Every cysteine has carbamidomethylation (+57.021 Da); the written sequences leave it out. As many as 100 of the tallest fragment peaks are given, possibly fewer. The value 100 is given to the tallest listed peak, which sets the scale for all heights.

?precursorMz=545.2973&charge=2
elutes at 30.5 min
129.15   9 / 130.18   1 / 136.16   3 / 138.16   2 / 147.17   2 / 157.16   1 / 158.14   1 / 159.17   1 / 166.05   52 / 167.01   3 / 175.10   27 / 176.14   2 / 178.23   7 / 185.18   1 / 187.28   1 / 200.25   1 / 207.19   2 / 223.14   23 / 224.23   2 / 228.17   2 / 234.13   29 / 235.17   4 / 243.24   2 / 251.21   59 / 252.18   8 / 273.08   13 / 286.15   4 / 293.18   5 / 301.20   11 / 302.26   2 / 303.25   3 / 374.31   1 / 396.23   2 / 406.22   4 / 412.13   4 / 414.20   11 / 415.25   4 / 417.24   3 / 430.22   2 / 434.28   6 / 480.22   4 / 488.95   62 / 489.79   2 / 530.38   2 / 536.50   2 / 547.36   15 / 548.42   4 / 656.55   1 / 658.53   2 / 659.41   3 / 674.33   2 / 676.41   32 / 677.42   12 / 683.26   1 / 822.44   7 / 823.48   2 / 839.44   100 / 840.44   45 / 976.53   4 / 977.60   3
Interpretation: IHYEIMKR 99%
Mods: none; Molecular formula: C49H80N14O12S; Share of listed intensity explained: 74%; Precursor neutral mass: 1088.580 Da; Order not shown by the fragments: none
Ions assigned: Imm-Y = 136.16; y1 = 175.10; a2 = 223.14; b2-NH3 = 234.13; b2 = 251.21; y2-NH3 = 286.15; y2 = 303.25; b3 = 414.20; b3 isotope = 415.25; y3-NH3 = 417.24; y3 = 434.28; y7^2+ = 488.95; y4-NH3 = 530.38; y4 = 547.36; y4 isotope = 548.42; y5-H2O = 658.53; y5-NH3 = 659.41; y5 = 676.41; y5 isotope = 677.42; y6-NH3 = 822.44; y6-NH3 isotope = 823.48; y6 = 839.44; y6 isotope = 840.44; y7 = 976.53; y7 isotope = 977.60

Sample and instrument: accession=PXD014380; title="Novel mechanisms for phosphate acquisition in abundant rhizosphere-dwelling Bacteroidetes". Sample organism: Flavobacterium sp. 316. The study asks how rhizosphere Flavobacterium acquire phosphorus. The model strain Flavobacterium johnsoniae DSM2064 was grown in triplicate cultures in minimal medium with replete or deplete phosphate, and proteins were analysed by label-free shotgun proteomics. Sample details: strain: DSM2064 (UW101); treatment: phosphate deplete; dose: 50 µM KH2PO4; medium: Minimal A medium with glucose. Peptides were generated by digestion with trypsin. What were the spectra measured on? Orbitrap Fusion ETD. Fragment masses are of low resolution, good to about 0.5 m/z.